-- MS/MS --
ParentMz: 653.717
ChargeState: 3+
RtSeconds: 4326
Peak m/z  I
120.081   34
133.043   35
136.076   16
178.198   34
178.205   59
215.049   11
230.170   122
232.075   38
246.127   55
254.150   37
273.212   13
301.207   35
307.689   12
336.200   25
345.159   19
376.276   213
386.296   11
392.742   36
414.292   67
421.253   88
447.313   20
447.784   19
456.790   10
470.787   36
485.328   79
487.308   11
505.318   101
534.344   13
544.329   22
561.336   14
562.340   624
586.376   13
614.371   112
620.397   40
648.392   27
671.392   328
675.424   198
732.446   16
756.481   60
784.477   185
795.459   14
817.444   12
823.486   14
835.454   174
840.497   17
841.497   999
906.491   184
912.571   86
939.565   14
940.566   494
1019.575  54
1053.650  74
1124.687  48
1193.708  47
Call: [TMT6plex]-ALAEGLGVIAC[Carbamidomethyl]IGEK[TMT6plex]
Probability correct: 99%
Competing matches: -
Mods: a TMT 6/10/11-plex tag on the N-terminus, carbamidomethylation on C11 and a TMT 6/10/11-plex tag on K15; Theoretical neutral mass: 1958.1276 Da; Source protein: Triosephosphate isomerase (Tpi1, P17751); Protein positions: 117-131; Species: Mus musculus; Specificity: one end was not made by the enzyme
Fragment assignments: imm. C(cam) = 133.04, whole tag = 230.17, internal AC[Carbamidomethyl] = 232.08, a1 = 273.21, b1 = 301.21, internal IAC[Carbamidomethyl] = 345.16, y1 = 376.28, a2 = 386.30, b2 = 414.29, b3 = 485.33, y2-H2O = 487.31, y2 = 505.32, y3-H2O = 544.33, y3 = 562.34, a4 = 586.38, b4 = 614.37, b5 = 671.39, y4 = 675.42, a6 = 756.48, b6 = 784.48, y5-H2O = 817.44, b7-H2O = 823.49, y5 = 835.45, b7 = 841.50, y6 = 906.49, a8 = 912.57, b8 = 940.57, y7 = 1019.58, b9 = 1053.65, b10 = 1124.69

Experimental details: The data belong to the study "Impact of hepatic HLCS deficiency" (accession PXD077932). Source species: Mus musculus. Conditions of this sample: run type: fraction series; material: liver; genotype: Hlcs floxed; time: 24 h fasted; tmt mix: eGFP-injected control and iCre-injected Hlcs liver knockout; fraction: 11. The proteins had been digested by trypsin. Measured on Orbitrap Fusion Lumos (HCD).